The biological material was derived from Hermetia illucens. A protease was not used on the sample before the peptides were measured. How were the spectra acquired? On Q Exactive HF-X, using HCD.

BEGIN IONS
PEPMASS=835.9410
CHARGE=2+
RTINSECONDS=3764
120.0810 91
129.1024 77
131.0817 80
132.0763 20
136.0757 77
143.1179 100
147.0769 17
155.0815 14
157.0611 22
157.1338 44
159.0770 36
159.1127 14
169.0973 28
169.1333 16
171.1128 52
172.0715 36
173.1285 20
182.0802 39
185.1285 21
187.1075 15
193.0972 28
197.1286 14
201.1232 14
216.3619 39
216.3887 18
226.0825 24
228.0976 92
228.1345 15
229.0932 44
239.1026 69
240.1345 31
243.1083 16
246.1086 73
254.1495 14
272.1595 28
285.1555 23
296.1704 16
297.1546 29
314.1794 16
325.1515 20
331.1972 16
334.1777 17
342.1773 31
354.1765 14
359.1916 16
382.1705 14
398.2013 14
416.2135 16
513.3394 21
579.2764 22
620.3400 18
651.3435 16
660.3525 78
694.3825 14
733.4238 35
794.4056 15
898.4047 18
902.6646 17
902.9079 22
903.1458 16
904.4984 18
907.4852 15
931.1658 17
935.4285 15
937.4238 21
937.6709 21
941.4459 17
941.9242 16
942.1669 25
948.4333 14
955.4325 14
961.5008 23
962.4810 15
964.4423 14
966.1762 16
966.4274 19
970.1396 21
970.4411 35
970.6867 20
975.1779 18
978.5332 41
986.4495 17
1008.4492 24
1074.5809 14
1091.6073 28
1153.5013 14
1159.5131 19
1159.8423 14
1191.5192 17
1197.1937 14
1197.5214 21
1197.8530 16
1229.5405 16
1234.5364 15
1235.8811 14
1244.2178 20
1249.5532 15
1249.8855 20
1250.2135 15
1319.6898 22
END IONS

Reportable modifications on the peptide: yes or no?
No, there is none to report.

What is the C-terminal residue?
Tyrosine (Y).

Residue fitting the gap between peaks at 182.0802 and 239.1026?
That is a gap of 57.0224, so it matches glycine (G) (residue mass 57.0215).

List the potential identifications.
SSALGYKSLALGNGLGY
Confidence in the match: 99%

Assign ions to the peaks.
ion	m/z
immonium Y	136.0757
a2	147.0769
b2-H2O	157.0611
y1	182.0802
b3-H2O	228.0976
int(GLG)	228.1345
int(GNG)	229.0932
y2	239.1026
b3	246.1086
int(SAL-H2O)	254.1495
int(SAL)	272.1595
int(LGN)	285.1555
a4	331.1972
y3-H2O	334.1777
int(LGNG)	342.1773
b4	359.1916
b5-H2O	398.2013
b5	416.2135
b6	579.2764
b14-H2O++	651.3435
b14++	660.3525
b8	794.4056
b9	907.4852
b10-NH3	961.5008
b10	978.5332
b11-NH3	1074.5809
b11	1091.6073
b14	1319.6898

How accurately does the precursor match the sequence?
The theoretical value, m/z 835.9410, yields a relative error of -0.1 ppm.